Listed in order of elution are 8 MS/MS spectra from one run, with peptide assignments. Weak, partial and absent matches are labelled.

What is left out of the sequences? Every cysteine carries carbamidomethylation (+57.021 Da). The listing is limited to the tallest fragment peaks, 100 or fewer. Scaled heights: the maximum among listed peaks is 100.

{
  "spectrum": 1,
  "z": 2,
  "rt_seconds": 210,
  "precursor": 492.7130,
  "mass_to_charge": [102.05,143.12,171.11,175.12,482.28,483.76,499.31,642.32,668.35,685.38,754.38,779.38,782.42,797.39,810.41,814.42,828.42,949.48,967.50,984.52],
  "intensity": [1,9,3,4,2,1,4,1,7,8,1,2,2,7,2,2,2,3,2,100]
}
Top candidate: ATDQYCAR 60%
Measured neutral mass: 983.411 Da
Peak labels: 175.12 -> y1+

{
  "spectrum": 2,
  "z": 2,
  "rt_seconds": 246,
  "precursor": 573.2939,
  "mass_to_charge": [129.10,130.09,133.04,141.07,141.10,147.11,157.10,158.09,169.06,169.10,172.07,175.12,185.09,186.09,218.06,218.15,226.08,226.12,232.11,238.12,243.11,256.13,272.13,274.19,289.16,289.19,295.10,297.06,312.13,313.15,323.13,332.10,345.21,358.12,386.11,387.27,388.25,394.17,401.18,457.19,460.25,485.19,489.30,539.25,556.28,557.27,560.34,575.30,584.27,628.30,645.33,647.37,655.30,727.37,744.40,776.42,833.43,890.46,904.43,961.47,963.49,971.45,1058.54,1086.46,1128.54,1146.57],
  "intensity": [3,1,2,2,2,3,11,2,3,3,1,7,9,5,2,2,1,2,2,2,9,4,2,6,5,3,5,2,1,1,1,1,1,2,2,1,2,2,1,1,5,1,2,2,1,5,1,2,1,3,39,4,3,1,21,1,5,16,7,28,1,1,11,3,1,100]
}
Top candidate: SPAGGESATVAAK 99%
PTMs: none
Monoisotopic mass: 1144.5724 Da
Precursor mass error: +0.7 ppm
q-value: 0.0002
Measured neutral mass: 1144.573 Da
Peak labels: 147.11 -> y1+ | 218.15 -> y2+ | 289.19 -> y3+ | 388.25 -> y4+ | 489.30 -> y5+ | 560.34 -> y6+ | 647.37 -> y7+ | 833.43 -> y9+ | 890.46 -> y10+ | 1058.54 -> y12+ | 185.09 -> b2+ | 256.13 -> b3+ | 313.15 -> b4+ | 129.10 -> y1-H2O+ | 130.09 -> y1-NH3+ | 238.12 -> b3-H2O+ | 157.10 -> a2+ | 186.09 -> int AGG | 226.12 -> int PAG

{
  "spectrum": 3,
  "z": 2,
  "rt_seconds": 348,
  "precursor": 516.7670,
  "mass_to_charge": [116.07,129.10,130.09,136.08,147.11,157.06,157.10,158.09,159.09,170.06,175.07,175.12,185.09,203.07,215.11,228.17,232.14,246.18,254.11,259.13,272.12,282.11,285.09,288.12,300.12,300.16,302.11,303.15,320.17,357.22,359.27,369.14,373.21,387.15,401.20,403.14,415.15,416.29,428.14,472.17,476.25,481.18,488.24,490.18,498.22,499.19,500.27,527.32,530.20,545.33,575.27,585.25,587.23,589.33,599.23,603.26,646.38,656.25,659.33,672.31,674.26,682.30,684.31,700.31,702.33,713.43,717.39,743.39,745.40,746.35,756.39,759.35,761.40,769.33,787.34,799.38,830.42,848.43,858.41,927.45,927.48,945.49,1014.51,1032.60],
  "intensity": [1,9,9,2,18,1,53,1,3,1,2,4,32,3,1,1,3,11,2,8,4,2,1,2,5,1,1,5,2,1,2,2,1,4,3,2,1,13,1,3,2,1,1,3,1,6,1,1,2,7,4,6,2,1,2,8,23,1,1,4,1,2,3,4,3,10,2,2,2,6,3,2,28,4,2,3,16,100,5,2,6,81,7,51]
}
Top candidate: SPSDTEGLVK 90%
PTMs: none
Monoisotopic mass: 1031.5135 Da
Precursor mass error: +5.7 ppm
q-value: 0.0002
Measured neutral mass: 1031.519 Da
Peak labels: 147.11 -> y1+ | 246.18 -> y2+ | 359.27 -> y3+ | 416.29 -> y4+ | 545.33 -> y5+ | 646.38 -> y6+ | 761.40 -> y7+ | 848.43 -> y8+ | 945.49 -> y9+ | 185.09 -> b2+ | 272.12 -> b3+ | 387.15 -> b4+ | 674.26 -> b7+ | 787.34 -> b8+ | 129.10 -> y1-H2O+ | 130.09 -> y1-NH3+ | 228.17 -> y2-H2O+ | 527.32 -> y5-H2O+ | 743.39 -> y7-H2O+ | 830.42 -> y8-H2O+ | 927.48 -> y9-H2O+ | 254.11 -> b3-H2O+ | 369.14 -> b4-H2O+ | 599.23 -> b6-H2O+ | 656.25 -> b7-H2O+ | 769.33 -> b8-H2O+ | 157.10 -> a2+ | 759.35 -> a8+ | 175.07 -> int SD-CO | 203.07 -> int SD | 282.11 -> int PSD-H2O | 288.12 -> int TEG | 300.12 -> int PSD | 300.16 -> int EGL | 401.20 -> int TEGL | 403.14 -> int DTEG | 530.20 -> int PSDTE | 587.23 -> int PSDTEG

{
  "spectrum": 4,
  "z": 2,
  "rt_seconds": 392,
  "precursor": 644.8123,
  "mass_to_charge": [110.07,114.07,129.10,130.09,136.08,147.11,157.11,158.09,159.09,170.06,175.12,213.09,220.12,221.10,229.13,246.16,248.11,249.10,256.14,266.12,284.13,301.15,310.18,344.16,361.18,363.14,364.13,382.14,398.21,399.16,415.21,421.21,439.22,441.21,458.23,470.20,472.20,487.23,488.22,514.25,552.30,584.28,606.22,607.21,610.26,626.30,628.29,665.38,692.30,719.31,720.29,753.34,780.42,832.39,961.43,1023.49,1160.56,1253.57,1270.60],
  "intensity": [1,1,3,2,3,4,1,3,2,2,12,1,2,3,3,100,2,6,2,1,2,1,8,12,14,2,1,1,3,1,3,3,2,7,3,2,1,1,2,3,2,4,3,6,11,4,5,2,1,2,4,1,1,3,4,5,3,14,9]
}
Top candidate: QHNEDILEYK 99%
PTMs: none
Monoisotopic mass: 1287.6095 Da
Precursor mass error: +0.4 ppm
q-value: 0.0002
Measured neutral mass: 1287.610 Da
Peak labels: 147.11 -> y1+ | 310.18 -> y2+ | 439.22 -> y3+ | 552.30 -> y4+ | 665.38 -> y5+ | 780.42 -> y6+ | 1023.49 -> y8+ | 1160.56 -> y9+ | 266.12 -> b2+ | 129.10 -> y1-H2O+ | 130.09 -> y1-NH3+ | 421.21 -> y3-H2O+ | 248.11 -> b2-H2O+ | 249.10 -> b2-NH3+ | 363.14 -> b3-NH3+ | 606.22 -> b5-H2O+ | 607.21 -> b5-NH3+ | 719.31 -> b6-H2O+ | 720.29 -> b6-NH3+ | 832.39 -> b7-H2O+ | 961.43 -> b8-H2O+ | 472.20 -> int NEDI | 110.07 -> Imm-H | 136.08 -> Imm-Y

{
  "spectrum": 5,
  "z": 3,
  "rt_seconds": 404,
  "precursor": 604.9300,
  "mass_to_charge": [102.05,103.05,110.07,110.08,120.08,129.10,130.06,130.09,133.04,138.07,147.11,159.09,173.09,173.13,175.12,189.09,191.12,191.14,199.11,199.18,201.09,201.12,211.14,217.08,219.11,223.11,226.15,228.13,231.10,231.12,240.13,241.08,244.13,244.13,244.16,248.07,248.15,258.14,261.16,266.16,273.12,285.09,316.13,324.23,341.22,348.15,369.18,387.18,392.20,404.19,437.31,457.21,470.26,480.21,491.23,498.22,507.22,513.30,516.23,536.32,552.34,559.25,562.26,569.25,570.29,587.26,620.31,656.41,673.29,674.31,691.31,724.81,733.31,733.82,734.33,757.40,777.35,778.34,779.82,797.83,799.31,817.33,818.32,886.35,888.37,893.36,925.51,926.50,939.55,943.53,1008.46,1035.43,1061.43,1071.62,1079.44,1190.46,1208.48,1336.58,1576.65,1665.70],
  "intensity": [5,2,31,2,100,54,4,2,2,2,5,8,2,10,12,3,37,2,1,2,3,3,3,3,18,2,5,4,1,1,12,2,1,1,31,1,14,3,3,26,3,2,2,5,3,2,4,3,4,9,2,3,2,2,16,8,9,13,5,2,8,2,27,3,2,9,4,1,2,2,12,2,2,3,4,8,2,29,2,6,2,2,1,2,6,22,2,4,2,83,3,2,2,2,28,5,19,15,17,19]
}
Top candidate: FAEEKEWDSEASCPK 99%
PTMs: only the fixed ones
Monoisotopic mass: 1811.7672 Da
Precursor mass error: +0.5 ppm
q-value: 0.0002
Measured neutral mass: 1811.768 Da
Peak labels: 147.11 -> y1+ | 244.16 -> y2+ | 404.19 -> y3+ | 491.23 -> y4+ | 562.26 -> y5+ | 691.31 -> y6+ | 778.34 -> y7+ | 893.36 -> y8+ | 1079.44 -> y9+ | 1208.48 -> y10+ | 1336.58 -> y11+ | 733.31 -> y12++ | 797.83 -> y13++ | 1665.70 -> y14+ | 219.11 -> b2+ | 348.15 -> b3+ | 734.33 -> b6+ | 129.10 -> y1-H2O+ | 130.09 -> y1-NH3+ | 226.15 -> y2-H2O+ | 273.12 -> y5-NH3++ | 673.29 -> y6-H2O+ | 1061.43 -> y9-H2O+ | 1576.65 -> y13-H2O+ | 191.12 -> a2+ | 173.09 -> int AE-CO | 189.09 -> int SE-CO | 201.09 -> int AE | 217.08 -> int SE | 240.13 -> int EK-H2O | 248.07 -> int SC | 258.14 -> int EK | 316.13 -> int EW | 369.18 -> int EEK-H2O | 387.18 -> int EEK | 516.23 -> int EEKE | 559.25 -> int KEWD | 102.05 -> Imm-E | 120.08 -> Imm-F | 133.04 -> Imm-C(cam) | 159.09 -> Imm-W | 733.82 -> y12++ 13C

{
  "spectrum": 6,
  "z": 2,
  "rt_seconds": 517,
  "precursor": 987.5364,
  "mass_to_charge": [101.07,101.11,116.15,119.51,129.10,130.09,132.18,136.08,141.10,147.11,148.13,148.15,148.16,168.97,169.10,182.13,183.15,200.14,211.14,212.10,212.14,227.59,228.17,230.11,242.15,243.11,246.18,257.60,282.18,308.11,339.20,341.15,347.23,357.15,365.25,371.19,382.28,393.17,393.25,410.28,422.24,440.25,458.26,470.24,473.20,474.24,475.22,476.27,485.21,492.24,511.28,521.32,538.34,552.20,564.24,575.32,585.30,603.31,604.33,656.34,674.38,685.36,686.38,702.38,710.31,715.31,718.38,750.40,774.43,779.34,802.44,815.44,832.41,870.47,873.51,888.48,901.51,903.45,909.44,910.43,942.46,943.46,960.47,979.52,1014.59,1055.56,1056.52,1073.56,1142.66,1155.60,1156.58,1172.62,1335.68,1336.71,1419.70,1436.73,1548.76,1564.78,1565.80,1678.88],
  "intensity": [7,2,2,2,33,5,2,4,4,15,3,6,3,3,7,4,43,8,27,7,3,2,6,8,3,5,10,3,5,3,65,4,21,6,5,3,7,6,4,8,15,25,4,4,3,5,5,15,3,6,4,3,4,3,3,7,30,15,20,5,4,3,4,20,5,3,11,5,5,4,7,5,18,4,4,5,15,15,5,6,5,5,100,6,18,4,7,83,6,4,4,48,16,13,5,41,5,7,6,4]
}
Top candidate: KAPIQTYVLGANNQETVK 99%
PTMs: none
Monoisotopic mass: 1973.0582 Da
Precursor mass error: +0.0 ppm
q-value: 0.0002
Measured neutral mass: 1973.058 Da
Peak labels: 147.11 -> y1+ | 246.18 -> y2+ | 347.23 -> y3+ | 476.27 -> y4+ | 604.33 -> y5+ | 718.38 -> y6+ | 832.41 -> y7+ | 903.45 -> y8+ | 960.47 -> y9+ | 1073.56 -> y10+ | 1172.62 -> y11+ | 1335.68 -> y12+ | 1436.73 -> y13+ | 1564.78 -> y14+ | 200.14 -> b2+ | 410.28 -> b4+ | 538.34 -> b5+ | 802.44 -> b7+ | 901.51 -> b8+ | 1014.59 -> b9+ | 1142.66 -> b11+ | 129.10 -> y1-H2O+ | 130.09 -> y1-NH3+ | 228.17 -> y2-H2O+ | 458.26 -> y4-H2O+ | 942.46 -> y9-H2O+ | 943.46 -> y9-NH3+ | 1055.56 -> y10-H2O+ | 1056.52 -> y10-NH3+ | 1155.60 -> y11-NH3+ | 1419.70 -> y13-NH3+ | 182.13 -> b2-H2O+ | 393.25 -> b4-NH3+ | 521.32 -> b5-NH3+ | 101.11 -> a1+ | 382.28 -> a4+ | 873.51 -> a8+ | 141.10 -> int AP-CO | 169.10 -> int AP | 183.15 -> int PI-CO | 211.14 -> int PI | 212.10 -> int QT-H2O | 230.11 -> int QT | 242.15 -> int IQ | 243.11 -> int NQ | 282.18 -> int API | 339.20 -> int PIQ | 393.17 -> int QTY | 440.25 -> int PIQT | 473.20 -> int NQET | 492.24 -> int QTYV | 603.31 -> int PIQTY | 702.38 -> int PIQTYV | 101.07 -> Imm-Q | 136.08 -> Imm-Y

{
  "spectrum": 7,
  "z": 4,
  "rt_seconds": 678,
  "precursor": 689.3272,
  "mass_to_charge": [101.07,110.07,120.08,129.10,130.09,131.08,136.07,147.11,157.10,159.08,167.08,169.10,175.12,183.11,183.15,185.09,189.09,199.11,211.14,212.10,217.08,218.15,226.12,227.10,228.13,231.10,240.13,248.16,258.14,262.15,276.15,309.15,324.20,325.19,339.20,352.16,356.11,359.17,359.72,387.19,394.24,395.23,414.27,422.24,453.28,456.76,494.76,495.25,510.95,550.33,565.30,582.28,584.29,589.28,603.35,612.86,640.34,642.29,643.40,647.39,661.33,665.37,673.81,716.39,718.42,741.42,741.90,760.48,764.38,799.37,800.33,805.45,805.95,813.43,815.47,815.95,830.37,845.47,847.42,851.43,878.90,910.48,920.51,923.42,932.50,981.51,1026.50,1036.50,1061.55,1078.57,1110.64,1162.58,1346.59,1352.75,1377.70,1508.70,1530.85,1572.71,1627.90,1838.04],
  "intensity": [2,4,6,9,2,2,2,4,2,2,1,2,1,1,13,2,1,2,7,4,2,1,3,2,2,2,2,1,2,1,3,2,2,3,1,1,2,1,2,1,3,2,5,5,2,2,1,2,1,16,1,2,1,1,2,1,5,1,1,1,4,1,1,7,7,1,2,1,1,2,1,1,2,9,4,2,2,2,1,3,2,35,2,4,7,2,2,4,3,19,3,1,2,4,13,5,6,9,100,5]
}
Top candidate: ASQKPQPNFPSPEYM(+15.99)IFDHEFTK 90%
PTMs: oxidation on M15
Monoisotopic mass: 2753.2796 Da
Precursor mass error: +0.1 ppm
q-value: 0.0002
Measured neutral mass: 2753.280 Da
Peak labels: 147.11 -> y1+ | 248.16 -> y2+ | 395.23 -> y3+ | 661.33 -> y5+ | 923.42 -> y7+ | 1036.50 -> y8+ | 1346.59 -> y10+ | 673.81 -> y10++ | 1572.71 -> y12+ | 830.37 -> y13++ | 878.90 -> y14++ | 159.08 -> b2+ | 640.34 -> b6+ | 851.43 -> b8+ | 129.10 -> y1-H2O+ | 130.09 -> y1-NH3+ | 1508.70 -> y12-CH4SO+ | 495.25 -> b5-NH3+ | 131.08 -> a2+ | 101.07 -> Imm-Q | 110.07 -> Imm-H | 120.08 -> Imm-F | 136.07 -> Imm-Y

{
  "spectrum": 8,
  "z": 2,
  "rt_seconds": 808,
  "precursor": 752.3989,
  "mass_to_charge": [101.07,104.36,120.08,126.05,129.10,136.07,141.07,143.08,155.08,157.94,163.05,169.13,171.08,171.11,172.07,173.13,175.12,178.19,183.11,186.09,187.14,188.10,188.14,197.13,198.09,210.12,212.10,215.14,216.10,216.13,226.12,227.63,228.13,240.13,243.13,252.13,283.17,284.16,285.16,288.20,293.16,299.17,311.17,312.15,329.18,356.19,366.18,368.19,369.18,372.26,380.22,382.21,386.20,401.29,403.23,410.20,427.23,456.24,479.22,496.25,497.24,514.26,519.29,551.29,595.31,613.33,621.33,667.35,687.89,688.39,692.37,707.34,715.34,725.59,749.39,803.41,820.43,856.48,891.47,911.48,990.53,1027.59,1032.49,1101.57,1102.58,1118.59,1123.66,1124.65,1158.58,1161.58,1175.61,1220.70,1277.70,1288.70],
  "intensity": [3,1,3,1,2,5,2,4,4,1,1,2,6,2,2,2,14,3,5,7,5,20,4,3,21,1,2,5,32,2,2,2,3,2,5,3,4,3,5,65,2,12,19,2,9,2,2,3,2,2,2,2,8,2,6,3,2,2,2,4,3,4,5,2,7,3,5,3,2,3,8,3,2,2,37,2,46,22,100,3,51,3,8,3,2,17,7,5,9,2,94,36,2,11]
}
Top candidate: NTIGQVAAGAFADLR 99%
PTMs: none
Monoisotopic mass: 1502.7841 Da
Precursor mass error: -0.6 ppm
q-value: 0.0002
Measured neutral mass: 1502.783 Da
Peak labels: 175.12 -> y1+ | 288.20 -> y2+ | 403.23 -> y3+ | 621.33 -> y5+ | 692.37 -> y6+ | 749.39 -> y7+ | 820.43 -> y8+ | 891.47 -> y9+ | 990.53 -> y10+ | 1118.59 -> y11+ | 1175.61 -> y12+ | 1288.70 -> y13+ | 216.10 -> b2+ | 329.18 -> b3+ | 386.20 -> b4+ | 514.26 -> b5+ | 613.33 -> b6+ | 1101.57 -> b12+ | 803.41 -> y8-NH3+ | 551.29 -> y11-NH3++ | 1158.58 -> y12-NH3+ | 198.09 -> b2-H2O+ | 311.17 -> b3-H2O+ | 312.15 -> b3-NH3+ | 368.19 -> b4-H2O+ | 496.25 -> b5-H2O+ | 497.24 -> b5-NH3+ | 188.10 -> a2+ | 143.08 -> int AA | 171.11 -> int IG | 186.09 -> int GQ | 187.14 -> int TI-CO | 197.13 -> int TI-H2O | 215.14 -> int TI | 228.13 -> int QV | 285.16 -> int GQV | 299.17 -> int IGQ | 356.19 -> int GQVA | 101.07 -> Imm-Q | 120.08 -> Imm-F

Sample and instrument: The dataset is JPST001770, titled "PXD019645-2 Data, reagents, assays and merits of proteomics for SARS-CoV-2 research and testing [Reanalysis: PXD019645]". The proteins were cleaved with trypsin. The peptides were measured on Orbitrap Fusion Lumos.